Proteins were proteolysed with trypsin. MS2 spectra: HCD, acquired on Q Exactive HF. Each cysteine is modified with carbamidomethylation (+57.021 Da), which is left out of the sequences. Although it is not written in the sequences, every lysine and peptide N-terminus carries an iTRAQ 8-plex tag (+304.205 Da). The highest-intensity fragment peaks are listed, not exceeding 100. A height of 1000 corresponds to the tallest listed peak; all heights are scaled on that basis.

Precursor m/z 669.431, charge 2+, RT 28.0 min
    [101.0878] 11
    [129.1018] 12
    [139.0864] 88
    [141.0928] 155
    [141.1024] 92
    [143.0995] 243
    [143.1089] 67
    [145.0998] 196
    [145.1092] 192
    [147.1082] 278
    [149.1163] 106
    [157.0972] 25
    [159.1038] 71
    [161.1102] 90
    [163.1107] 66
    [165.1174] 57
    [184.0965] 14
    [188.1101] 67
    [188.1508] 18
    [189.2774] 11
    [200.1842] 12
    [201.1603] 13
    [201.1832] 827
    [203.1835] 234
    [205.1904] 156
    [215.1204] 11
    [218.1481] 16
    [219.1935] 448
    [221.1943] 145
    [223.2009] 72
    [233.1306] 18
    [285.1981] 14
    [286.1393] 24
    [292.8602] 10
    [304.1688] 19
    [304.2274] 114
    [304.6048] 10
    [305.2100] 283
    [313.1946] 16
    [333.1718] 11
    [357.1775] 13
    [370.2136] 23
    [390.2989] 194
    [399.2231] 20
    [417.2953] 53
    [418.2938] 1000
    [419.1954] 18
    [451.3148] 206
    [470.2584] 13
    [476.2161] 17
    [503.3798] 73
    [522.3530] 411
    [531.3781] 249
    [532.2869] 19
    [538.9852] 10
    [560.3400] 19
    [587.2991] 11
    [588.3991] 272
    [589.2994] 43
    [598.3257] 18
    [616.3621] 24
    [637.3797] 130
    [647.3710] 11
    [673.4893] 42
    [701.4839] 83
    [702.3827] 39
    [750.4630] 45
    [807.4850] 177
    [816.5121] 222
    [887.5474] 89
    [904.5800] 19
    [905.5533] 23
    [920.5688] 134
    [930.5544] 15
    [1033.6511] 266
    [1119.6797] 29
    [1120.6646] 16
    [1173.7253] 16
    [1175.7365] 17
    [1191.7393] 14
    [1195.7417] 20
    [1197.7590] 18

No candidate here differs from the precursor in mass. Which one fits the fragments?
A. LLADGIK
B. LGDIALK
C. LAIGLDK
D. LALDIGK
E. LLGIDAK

E, sequence LLGIDAK.

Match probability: 99%
Fragment matches:
y1+ 451.31
y2+ 522.35
y3+ 637.38
y4+ 750.46
y5+ 807.49
y6+ 920.57
b1+ 418.29
b2+ 531.38
b3+ 588.40
b4+ 701.48
b5+ 816.51
b6+ 887.55
a1+ 390.30
a2+ 503.38
a4+ 673.49
internal-GID 286.14
internal-GIDA 357.18
internal-LGID 399.22
whole tag 305.21